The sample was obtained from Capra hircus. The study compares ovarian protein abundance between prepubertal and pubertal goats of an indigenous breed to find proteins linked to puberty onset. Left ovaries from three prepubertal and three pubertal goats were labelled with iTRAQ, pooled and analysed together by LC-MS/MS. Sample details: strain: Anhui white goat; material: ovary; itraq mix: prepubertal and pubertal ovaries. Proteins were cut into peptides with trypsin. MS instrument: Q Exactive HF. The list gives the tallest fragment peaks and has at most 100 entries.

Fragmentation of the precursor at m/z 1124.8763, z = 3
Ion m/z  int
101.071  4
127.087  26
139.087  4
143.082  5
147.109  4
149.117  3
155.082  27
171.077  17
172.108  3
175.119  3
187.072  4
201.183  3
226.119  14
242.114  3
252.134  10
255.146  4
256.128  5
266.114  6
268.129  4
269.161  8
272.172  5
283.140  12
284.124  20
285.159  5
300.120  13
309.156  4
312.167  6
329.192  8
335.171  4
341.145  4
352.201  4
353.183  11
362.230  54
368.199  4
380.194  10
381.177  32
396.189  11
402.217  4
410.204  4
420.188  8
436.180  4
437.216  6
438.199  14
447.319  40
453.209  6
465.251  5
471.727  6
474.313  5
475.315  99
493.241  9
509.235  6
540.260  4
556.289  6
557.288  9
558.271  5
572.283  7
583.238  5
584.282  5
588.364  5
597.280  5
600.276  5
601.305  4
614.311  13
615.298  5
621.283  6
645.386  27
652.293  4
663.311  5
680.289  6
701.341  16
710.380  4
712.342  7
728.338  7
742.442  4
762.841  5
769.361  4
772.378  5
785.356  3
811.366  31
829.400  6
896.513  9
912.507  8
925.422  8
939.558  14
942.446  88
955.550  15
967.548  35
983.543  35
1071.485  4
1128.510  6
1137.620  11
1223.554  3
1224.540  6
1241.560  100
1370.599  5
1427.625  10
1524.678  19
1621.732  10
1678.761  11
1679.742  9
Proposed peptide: [iTRAQ8plex]-GLP[Oxidation]GPPGAP[Oxidation]GPQGFQGPPGEP[Oxidation]GEP[Oxidation]GASGPMGPR, possible, 55%; or [iTRAQ8plex]-GLP[Oxidation]GPP[Oxidation]GAPGPQGFQGPPGEP[Oxidation]GEP[Oxidation]GASGPMGPR, unlikely, 20%
The doubt is over which residue is modified.
Precursor neutral mass: 3371.607 Da
Assigned peaks (top candidate):
ion	m/z
imm Q	101.071
GP-CO internal	127.087
P[Oxidation]G-CO internal	143.082
GP internal	155.082
P[Oxidation]G internal	171.077
y1	175.119
GE internal	187.072
PQ internal	226.119
GAP[Oxidation] internal	242.114
GPP internal	252.134
y2-NH3	255.146
PGE-H2O internal	266.114
P[Oxidation]GP internal	268.129
y2	272.172
GPQ internal	283.140
PGE internal	284.124
GEP[Oxidation] internal	300.120
GPPG internal	309.156
y3-NH3	312.167
y3	329.192
b1	362.230
QGPP internal	380.194
PPGE internal	381.177
P[Oxidation]GPQ internal	396.189
a2	447.319
P[Oxidation]GPQG internal	453.209
y10²⁺	471.727
b2	475.315
P[Oxidation]GPPGA internal	493.241
y5-NH3	540.260
y5	557.288
PQGFQ internal	558.271
PGEP[Oxidation]GE internal	583.238
b3	588.364
y6-NH3	597.280
P[Oxidation]GPQGF internal	600.276
y6	614.311
y13²⁺	621.283
b4	645.386
y7	701.341
b5	742.442
y16²⁺	762.841
y8	772.378
y17²⁺	811.366
y9	829.400
b7	896.513
y10-NH3	925.422
a8	939.558
y10	942.446
b8	967.548
y11	1071.485
y12	1128.510
b10	1137.620
y13-H2O	1223.554
y13-NH3	1224.540
y13	1241.560
y14	1370.599
y15	1427.625
y16	1524.678
y17	1621.732
y18	1678.761